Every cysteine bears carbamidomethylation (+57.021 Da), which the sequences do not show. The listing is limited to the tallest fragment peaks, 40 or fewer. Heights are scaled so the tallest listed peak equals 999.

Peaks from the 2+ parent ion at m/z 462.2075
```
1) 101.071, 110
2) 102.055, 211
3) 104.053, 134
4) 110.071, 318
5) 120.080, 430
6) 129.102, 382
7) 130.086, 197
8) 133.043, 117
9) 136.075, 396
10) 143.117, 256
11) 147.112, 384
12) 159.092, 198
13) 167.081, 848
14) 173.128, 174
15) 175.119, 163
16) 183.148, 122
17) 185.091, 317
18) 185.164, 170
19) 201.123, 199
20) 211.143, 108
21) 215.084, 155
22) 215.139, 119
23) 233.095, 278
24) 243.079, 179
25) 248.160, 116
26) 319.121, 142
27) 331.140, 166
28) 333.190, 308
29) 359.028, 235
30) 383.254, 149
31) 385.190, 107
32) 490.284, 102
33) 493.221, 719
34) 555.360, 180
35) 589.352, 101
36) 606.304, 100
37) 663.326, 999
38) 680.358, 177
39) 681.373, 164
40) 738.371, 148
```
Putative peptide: EMGLCWK, probability 99%
Mods: only the fixed ones
Chemical formula: C40H62N10O11S2
Precursor error: -3.9 ppm
Matched intensity: 44%
Bond coverage: 5 of 6
Residues the ladder does not order: E1-M2
Annotation:
102.055	a1
104.053	immonium M
129.102	y1-H2O
130.086	y1-NH3
133.043	immonium C(cam)
147.112	y1
159.092	immonium W
233.095	a2
243.079	b2-H2O
331.140	internal GLC
333.190	y2
493.221	y3
606.304	y4
663.326	y5

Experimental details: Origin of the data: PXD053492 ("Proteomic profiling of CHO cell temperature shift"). The sample was sourced from Cricetulus griseus. Sample conditions: strain: CHO-K1 (monoclonal antibody producing); material: cells; medium: SFM-II; treatment: temperature shift to 31 °C. The digesting enzyme was trypsin. Mass spectrometer: Orbitrap Eclipse. Fragmentation method: HCD.